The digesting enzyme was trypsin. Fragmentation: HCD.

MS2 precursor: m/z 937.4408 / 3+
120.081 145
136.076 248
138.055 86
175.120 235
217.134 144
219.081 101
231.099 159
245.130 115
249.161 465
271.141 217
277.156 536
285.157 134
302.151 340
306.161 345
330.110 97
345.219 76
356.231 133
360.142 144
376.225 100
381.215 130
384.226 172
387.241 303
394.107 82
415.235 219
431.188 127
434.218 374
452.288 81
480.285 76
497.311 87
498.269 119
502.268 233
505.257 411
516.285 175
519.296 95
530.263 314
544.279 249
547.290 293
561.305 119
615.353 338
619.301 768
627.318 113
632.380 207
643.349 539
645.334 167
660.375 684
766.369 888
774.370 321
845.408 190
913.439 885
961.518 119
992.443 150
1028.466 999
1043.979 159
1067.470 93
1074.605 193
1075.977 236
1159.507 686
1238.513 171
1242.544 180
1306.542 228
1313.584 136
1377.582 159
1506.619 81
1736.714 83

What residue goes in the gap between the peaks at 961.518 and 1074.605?
The observed gap, 113.087, agrees with the residue mass of leucine or isoleucine (L/I), 113.084.

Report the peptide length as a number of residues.
The peptide has 24 residues.

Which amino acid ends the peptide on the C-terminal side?
Arginine (R)

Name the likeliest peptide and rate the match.
LYVGNIPFGITEEAM[Oxidation]MDFFNAQMR [98%]

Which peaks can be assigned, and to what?
Imm-F 120.081 | Imm-Y 136.076 | y1 175.120 | int. PF-CO 217.134 | int. AM[Oxidation] 219.081 | int. TE 231.099 | int. PF 245.130 | a2 249.161 | int. VGN 271.141 | b2 277.156 | int. GNI 285.157 | int. PFG 302.151 | y2 306.161 | int. TEE 360.142 | b3 376.225 | int. VGNI 384.226 | b4-H2O 415.235 | y3 434.218 | y4 505.257 | int. PFGIT 516.285 | a5 519.296 | b5-NH3 530.263 | b5 547.290 | y5 619.301 | a6 632.380 | b6-NH3 643.349 | b6 660.375 | y6 766.369 | y7 913.439 | b9 961.518 | y8 1028.466 | y18-CH4SO++ 1043.979 | y18-NH3++ 1067.470 | b10 1074.605 | y18++ 1075.977 | y9 1159.507 | y10-CH4SO 1242.544 | y10 1306.542 | y11-CH4SO 1313.584 | y11 1377.582 | y12 1506.619 | y14 1736.714

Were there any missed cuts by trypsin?
It has none.

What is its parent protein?
Splicing factor U2AF 65 kDa subunit (U2AF2, P26368), residues 151 to 174.

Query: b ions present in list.
b2, b3, b5, b6, b9 and b10.

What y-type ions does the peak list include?
y1, y2, y3, y4, y5, y6, y7, y8, y9, y10, y11, y12, y14 and y18.